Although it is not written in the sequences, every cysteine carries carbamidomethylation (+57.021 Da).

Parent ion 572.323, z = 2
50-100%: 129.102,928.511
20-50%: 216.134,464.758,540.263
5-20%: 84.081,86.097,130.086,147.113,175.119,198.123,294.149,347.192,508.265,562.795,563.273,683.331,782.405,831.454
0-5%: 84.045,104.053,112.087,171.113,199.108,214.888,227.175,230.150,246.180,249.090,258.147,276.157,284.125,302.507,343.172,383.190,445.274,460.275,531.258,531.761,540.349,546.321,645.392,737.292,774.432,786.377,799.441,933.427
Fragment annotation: 147.113: y1 +K, 246.180: y2 +V, 445.274: y4 +QA, 546.321: y5 +T, 645.392: y6 +V, 774.432: y7 +E, 831.454: y8 +G, 928.511: y9 +P, 464.758: y9^2, 216.134: b2 +SK, 129.102: y1-18, 130.086: y1-17, 198.123: b2-18, 199.108: b2-17, 171.113: int. AV, 284.125: int. PGE, 383.190: int. PGEV, 84.045: immonium E-18, 84.081: immonium K-17
Possible peptides:
  SKPGEVTQAVK [99%]
Modifications: none | Calculated monoisotopic mass: 1142.6295 Da | Intensity explained: 67% | Bond coverage: 8 of 10 | Protein's organism: Nasonia vitripennis | Precursor neutral mass: 1142.631 Da

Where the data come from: Origin (species): Nasonia vitripennis. Proteins were cut into peptides with trypsin. Acquired on Q Exactive HF.